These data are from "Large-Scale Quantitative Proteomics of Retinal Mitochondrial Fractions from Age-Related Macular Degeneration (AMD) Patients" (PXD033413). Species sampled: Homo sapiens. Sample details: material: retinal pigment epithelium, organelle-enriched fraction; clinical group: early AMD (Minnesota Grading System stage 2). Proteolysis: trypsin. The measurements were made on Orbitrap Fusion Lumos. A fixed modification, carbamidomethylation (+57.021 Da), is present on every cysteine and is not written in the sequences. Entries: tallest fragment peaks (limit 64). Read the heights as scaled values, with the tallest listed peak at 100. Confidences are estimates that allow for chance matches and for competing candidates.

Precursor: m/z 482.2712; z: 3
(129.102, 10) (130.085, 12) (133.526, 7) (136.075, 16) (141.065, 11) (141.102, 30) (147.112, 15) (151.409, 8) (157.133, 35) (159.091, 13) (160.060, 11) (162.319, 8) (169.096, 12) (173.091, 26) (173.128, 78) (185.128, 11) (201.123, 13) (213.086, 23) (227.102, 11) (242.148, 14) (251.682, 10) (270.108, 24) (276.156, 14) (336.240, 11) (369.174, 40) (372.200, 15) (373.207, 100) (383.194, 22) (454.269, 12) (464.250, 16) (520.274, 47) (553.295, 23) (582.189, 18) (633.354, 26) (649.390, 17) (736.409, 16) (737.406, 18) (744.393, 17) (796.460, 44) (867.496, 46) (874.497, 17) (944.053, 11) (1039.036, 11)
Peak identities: 147.112 (y1); 276.156 (y2); 373.207 (y3); 520.274 (y4); 633.354 (y5); 874.497 (y7); 185.128 (b2); 242.148 (b3); 129.102 (y1-H2O); 130.085 (y1-NH3); 744.393 (y6-NH3); 553.295 (b6-H2O); 157.133 (a2)
Sequence: ALGTEVIQLFPEK, probability 99%
PTMs: none; Molecular formula: C67H109N15O20; Calculated mass: 1443.7973 Da; Error: -3.8 ppm; Cleavages seen: 8 of 12; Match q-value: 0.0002; Taxon: Homo sapiens; Precursor neutral mass: 1443.792 Da; Stretches of unproven order: A1-L2, T4-V6, I7-Q8